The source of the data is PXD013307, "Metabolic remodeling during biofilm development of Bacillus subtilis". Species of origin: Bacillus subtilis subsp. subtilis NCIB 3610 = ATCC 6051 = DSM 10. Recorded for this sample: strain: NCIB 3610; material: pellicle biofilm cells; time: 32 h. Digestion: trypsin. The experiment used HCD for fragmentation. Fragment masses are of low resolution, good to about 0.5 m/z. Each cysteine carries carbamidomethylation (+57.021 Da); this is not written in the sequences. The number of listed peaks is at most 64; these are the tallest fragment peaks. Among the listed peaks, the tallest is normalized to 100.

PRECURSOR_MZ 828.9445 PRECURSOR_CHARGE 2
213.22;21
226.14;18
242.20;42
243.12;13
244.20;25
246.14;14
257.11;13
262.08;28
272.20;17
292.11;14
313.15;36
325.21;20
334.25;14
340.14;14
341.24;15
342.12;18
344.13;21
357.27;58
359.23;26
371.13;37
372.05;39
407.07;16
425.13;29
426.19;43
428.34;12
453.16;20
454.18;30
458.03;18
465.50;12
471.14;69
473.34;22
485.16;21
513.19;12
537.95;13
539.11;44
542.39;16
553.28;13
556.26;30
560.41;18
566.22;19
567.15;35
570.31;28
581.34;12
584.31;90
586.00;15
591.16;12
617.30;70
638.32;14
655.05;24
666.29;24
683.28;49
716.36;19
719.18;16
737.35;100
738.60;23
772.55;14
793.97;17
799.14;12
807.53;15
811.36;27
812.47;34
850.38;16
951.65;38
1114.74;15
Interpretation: IKDVSYTLPSKYDK, probability 0.99
Modified residues: none | Formula: C76H121N17O24 | Calculated mass: 1655.8770 Da | Matched intensity: 28% | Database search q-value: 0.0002 | Protein match: Uncharacterized lipoprotein YcdA (ycdA, O34538) | Protein positions: 47-60 | Organism: Bacillus subtilis | Order not fixed by the main ion series: V4-S5, P9-S10, D13-K14
Peak annotations: 262.08: y(2)+ +DK | 425.13: y(3)+ +Y | 553.28: y(4)+ +K | 737.35: y(6)+ +PS | 850.38: y(7)+ +L | 426.19: y(7)++ | 951.65: y(8)+ +T | 1114.74: y(9)+ +Y | 772.55: y(13)++ | 242.20: b(2)+ +IK | 357.27: b(3)+ +D | 807.53: b(7)+ | 244.20: y(2)-H2O+ | 340.14: b(3)-NH3+ | 428.34: a(4)+